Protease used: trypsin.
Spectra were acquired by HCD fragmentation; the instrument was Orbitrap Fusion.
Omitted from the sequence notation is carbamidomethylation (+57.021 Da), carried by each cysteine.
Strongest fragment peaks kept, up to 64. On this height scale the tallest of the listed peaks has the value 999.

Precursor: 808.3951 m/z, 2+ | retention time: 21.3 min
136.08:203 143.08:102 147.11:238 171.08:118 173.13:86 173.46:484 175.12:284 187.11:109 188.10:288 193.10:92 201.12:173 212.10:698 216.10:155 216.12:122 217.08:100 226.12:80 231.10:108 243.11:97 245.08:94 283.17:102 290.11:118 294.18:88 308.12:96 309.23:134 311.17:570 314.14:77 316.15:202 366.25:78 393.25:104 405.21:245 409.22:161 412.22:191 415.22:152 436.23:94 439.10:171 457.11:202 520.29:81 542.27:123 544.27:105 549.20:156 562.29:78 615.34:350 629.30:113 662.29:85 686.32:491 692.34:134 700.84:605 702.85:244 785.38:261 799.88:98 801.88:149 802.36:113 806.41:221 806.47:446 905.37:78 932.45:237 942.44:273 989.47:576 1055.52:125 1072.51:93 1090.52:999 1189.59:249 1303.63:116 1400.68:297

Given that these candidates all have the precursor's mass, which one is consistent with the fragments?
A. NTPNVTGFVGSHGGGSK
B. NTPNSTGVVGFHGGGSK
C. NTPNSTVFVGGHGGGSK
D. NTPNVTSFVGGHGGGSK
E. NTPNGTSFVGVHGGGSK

Selected: A, NTPNVTGFVGSHGGGSK. b and y ions matched in the spectrum: 14 for A, 8 for B, 8 for C, 10 for D and 8 for E.

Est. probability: 0.99
Peak annotations: 147.11 [y1] | 188.10 [a2] | 216.10 [b2] | 311.17 [int. PNV] | 405.21 [y5] | 412.22 [int. TPNV] | 542.27 [y6] | 629.30 [y7] | 686.32 [y8] | 692.34 [y15-NH3²⁺] | 700.84 [y15²⁺] | 785.38 [y9] | 799.88 [precursor-NH3²⁺] | 932.45 [y10] | 989.47 [y11] | 1072.51 [y12-H2O] | 1090.52 [y12] | 1189.59 [y13] | 1303.63 [y14] | 1400.68 [y15]